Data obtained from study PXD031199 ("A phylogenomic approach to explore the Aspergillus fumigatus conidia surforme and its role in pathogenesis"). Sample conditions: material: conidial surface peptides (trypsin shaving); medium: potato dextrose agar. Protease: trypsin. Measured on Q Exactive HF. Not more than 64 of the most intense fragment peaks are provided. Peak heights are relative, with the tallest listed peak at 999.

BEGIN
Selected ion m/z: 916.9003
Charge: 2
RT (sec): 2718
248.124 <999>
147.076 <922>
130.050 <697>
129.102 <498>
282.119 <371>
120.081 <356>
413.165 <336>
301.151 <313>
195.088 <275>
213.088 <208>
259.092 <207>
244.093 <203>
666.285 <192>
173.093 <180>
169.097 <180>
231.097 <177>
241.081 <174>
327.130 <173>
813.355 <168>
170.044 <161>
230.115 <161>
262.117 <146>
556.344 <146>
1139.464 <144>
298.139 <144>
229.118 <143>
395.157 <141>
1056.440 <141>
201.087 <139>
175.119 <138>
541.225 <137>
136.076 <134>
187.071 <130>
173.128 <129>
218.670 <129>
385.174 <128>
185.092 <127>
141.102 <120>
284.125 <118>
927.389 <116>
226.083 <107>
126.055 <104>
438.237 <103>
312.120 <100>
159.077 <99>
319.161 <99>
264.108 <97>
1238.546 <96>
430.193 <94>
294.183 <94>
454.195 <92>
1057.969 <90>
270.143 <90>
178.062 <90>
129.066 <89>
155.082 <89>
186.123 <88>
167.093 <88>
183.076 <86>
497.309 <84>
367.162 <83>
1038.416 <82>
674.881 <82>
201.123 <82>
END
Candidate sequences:
* GHSPSEAFNETVEEATQ (prob. 0.99)
Modified residues: none | Calculated mass: 1831.7861 Da | Error: -0.0 ppm | Specificity: one end was not made by the enzyme | Order not fixed by the main ion series: G1-H2, P4-E6, T11-E14
Ions assigned: 147.076: y1+, 248.124: y2+, 319.161: y3+, 1238.546: y11+, 195.088: b2+, 282.119: b3+, 666.285: b7+, 813.355: b8+, 927.389: b9+, 1056.440: b10+, 129.066: y1-H2O+, 130.050: y1-NH3+, 230.115: y2-H2O+, 231.097: y2-NH3+, 301.151: y3-H2O+, 430.193: y4-H2O+, 264.108: b3-H2O+, 1038.416: b10-H2O+, 1139.464: b11-H2O+, 167.093: a2+, 155.082: internal AT-H2O, 173.093: internal AT, 173.128: internal TV-CO, 183.076: internal EA-H2O, 185.092: internal SP, 201.087: internal EA, 201.123: internal TV, 226.083: internal NE-H2O, 229.118: internal VE, 241.081: internal EE-H2O, 244.093: internal NE, 259.092: internal EE, 262.117: internal FN, 385.174: internal PSEA, 120.081: imm(F)